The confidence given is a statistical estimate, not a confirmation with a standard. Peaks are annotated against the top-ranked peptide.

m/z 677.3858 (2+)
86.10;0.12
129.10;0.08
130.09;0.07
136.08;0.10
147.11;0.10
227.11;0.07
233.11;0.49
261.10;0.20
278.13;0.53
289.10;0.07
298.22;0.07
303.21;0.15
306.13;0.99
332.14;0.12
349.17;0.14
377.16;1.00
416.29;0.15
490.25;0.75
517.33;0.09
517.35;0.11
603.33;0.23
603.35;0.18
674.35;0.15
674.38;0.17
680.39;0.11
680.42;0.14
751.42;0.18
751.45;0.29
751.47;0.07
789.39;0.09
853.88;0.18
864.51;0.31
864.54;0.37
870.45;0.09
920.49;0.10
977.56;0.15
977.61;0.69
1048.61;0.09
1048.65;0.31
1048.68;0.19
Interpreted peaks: {"490.25": "y4", "864.51": "b7", "603.33": "y5", "751.42": "b6", "147.11": "y1"}
Proposed sequence: EHVRKTIDDLK 0.90
Calculated monoisotopic mass: 1352.7412 Da
Backbone bonds with an ion: 3 of 10
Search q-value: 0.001
Protein: Unconventional prefoldin RPB5 interactor 1 (URI1, O94763)
Observed mass: 1352.757 Da
Order taken from the database: E1-T6, D8-L10

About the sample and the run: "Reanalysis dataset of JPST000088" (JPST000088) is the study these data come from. Biological source: Homo sapiens. Human dermal fibroblast proteome digested, analysed without prefractionation on a two-meter-long monolithic silica C18 capillary column coupled to a TripleTOF 5600; searched with ProteinPilot, X!Tandem and Comet at 1% FDR. The peptides result from digestion with trypsin. Measurements were performed with TripleTOF 5600 as the instrument.